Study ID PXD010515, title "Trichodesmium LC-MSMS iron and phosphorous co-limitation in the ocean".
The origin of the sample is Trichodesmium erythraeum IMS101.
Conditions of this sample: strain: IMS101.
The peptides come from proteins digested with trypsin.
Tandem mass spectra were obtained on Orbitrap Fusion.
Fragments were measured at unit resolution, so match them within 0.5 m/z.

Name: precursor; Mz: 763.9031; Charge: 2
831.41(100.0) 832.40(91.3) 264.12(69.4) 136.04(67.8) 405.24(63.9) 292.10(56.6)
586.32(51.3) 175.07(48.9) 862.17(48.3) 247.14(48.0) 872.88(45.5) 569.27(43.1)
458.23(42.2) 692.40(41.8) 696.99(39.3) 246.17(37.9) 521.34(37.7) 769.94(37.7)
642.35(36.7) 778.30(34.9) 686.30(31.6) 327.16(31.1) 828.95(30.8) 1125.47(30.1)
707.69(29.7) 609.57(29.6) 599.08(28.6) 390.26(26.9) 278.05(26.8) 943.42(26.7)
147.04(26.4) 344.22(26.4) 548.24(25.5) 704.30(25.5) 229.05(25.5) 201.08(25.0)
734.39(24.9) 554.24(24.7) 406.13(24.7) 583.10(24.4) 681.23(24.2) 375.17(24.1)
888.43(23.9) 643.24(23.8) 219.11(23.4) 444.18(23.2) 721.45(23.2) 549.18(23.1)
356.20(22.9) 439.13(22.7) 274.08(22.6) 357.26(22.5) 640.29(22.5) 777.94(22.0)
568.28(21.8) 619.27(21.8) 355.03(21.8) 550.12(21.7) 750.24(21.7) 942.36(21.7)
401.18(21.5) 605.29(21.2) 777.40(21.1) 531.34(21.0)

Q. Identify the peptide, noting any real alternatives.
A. QYLYQPVNFQVK (secure)

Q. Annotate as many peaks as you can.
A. {"147.04": "y1", "246.17": "y2", "521.34": "y4", "734.39": "y6", "831.41": "y7", "292.10": "b2", "405.24": "b3", "568.28": "b4", "229.05": "y2-NH3", "356.20": "y3-H2O", "274.08": "b2-H2O", "264.12": "a2", "136.04": "imm. Y", "406.13": "b3+i"}